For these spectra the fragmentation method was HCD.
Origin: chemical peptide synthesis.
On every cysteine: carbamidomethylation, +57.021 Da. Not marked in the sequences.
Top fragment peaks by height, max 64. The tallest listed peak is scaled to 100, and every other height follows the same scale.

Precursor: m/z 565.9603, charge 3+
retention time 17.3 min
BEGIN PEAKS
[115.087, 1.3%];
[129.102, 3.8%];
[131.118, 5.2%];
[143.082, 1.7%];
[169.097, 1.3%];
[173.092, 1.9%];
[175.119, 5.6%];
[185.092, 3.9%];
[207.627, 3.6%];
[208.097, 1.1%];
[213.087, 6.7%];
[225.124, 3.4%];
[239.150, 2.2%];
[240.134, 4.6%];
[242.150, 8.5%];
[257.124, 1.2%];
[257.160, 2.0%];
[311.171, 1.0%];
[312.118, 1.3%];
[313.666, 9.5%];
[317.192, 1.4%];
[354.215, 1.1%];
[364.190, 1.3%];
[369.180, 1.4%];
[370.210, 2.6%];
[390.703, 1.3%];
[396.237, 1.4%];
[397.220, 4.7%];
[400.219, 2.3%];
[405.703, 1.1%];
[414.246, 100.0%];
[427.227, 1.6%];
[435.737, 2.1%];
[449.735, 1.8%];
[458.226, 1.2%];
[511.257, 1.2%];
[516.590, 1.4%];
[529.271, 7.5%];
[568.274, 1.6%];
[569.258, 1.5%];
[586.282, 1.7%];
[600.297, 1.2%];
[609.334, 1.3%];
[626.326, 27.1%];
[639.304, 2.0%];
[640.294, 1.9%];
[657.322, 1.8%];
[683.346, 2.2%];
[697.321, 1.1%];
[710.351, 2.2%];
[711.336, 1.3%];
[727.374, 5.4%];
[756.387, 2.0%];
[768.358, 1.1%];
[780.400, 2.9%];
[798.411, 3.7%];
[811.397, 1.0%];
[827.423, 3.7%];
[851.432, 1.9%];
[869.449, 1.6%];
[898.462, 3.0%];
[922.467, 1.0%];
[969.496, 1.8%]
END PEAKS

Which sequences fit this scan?
1. LQQKEEAAATPDPAAR (almost certain, 99%)

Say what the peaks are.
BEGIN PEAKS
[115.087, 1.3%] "internal-AA-CO";
[129.102, 3.8%] "n/a";
[131.118, 5.2%] "n/a";
[143.082, 1.7%] "internal-AA";
[169.097, 1.3%] "internal-PA";
[173.092, 1.9%] "internal-AT";
[175.119, 5.6%] "y1";
[185.092, 3.9%] "internal-PD-CO";
[207.627, 3.6%] "y4²⁺";
[208.097, 1.1%] "n/a";
[213.087, 6.7%] "internal-PD";
[225.124, 3.4%] "b2-NH3";
[239.150, 2.2%] "n/a";
[240.134, 4.6%] "internal-PAA";
[242.150, 8.5%] "b2";
[257.124, 1.2%] "internal-QQ";
[257.160, 2.0%] "internal-QK";
[311.171, 1.0%] "n/a";
[312.118, 1.3%] "n/a";
[313.666, 9.5%] "y6²⁺";
[317.192, 1.4%] "y3";
[354.215, 1.1%] "n/a";
[364.190, 1.3%] "y7²⁺";
[369.180, 1.4%] "n/a";
[370.210, 2.6%] "b3";
[390.703, 1.3%] "y8-H2O²⁺";
[396.237, 1.4%] "y4-H2O";
[397.220, 4.7%] "y4-NH3";
[400.219, 2.3%] "n/a";
[405.703, 1.1%] "b7-NH3²⁺";
[414.246, 100.0%] "y4";
[427.227, 1.6%] "n/a";
[435.737, 2.1%] "n/a";
[449.735, 1.8%] "b8²⁺";
[458.226, 1.2%] "internal-KEEA";
[511.257, 1.2%] "y5-H2O";
[516.590, 1.4%] "n/a";
[529.271, 7.5%] "y5";
[568.274, 1.6%] "n/a";
[569.258, 1.5%] "n/a";
[586.282, 1.7%] "n/a";
[600.297, 1.2%] "n/a";
[609.334, 1.3%] "b5-H2O";
[626.326, 27.1%] "y6";
[639.304, 2.0%] "n/a";
[640.294, 1.9%] "n/a";
[657.322, 1.8%] "n/a";
[683.346, 2.2%] "n/a";
[697.321, 1.1%] "n/a";
[710.351, 2.2%] "y7-NH3";
[711.336, 1.3%] "n/a";
[727.374, 5.4%] "y7";
[756.387, 2.0%] "b6";
[768.358, 1.1%] "n/a";
[780.400, 2.9%] "y8-H2O";
[798.411, 3.7%] "y8";
[811.397, 1.0%] "n/a";
[827.423, 3.7%] "b7";
[851.432, 1.9%] "y9-H2O";
[869.449, 1.6%] "y9";
[898.462, 3.0%] "b8";
[922.467, 1.0%] "y10-H2O";
[969.496, 1.8%] "b9"
END PEAKS

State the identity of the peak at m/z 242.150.
m/z 242.150 is labelled b2, which refers to the first 2 residues (LQ), charge 1+.

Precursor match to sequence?
The error is +0.2 ppm, given a calculated m/z of 565.9602.